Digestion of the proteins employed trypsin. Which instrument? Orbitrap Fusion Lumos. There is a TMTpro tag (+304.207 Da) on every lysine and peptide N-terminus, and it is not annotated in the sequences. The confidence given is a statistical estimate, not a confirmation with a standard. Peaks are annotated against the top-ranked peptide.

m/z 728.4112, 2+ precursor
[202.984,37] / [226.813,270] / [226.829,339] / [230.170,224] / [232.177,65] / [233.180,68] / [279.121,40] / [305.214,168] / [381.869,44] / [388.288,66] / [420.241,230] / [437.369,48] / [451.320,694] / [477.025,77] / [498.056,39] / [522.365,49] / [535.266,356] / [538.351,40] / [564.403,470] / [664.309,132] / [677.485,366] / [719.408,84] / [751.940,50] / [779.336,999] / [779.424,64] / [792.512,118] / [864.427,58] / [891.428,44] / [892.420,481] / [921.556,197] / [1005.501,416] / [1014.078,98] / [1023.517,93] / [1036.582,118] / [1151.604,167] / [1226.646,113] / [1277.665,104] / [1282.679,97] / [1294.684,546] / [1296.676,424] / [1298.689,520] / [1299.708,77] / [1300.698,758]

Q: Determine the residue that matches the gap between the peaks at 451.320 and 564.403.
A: Difference 113.083, in line with leucine or isoleucine (L/I) (residue mass 113.084).

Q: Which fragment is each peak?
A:
451.320,y1 +K
564.403,y2 +L
677.485,y3 +I
792.512,y4 +D
921.556,y5 +E
1036.582,y6 +D
420.241,b1 +D
535.266,b2 +D
664.309,b3 +E
779.336,b4 +D
892.420,b5 +I
1005.501,b6 +L
864.427,a5
719.408,precursor-H2O^2
305.214,tag ion

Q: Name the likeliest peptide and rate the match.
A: DDEDILK, 99%

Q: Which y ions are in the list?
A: y1, y2, y3, y4, y5 and y6.

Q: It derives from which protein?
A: S1 motif domain-containing protein (AZI85_03110, A0A150WKS4), residues 251 to 257; it is shared, with other genes numbering 1.

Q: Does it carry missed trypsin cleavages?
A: No site was missed.

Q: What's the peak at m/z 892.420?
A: Ion b5 is the peak at m/z 892.420: the first 5 residues (DDEDI), charge 1+.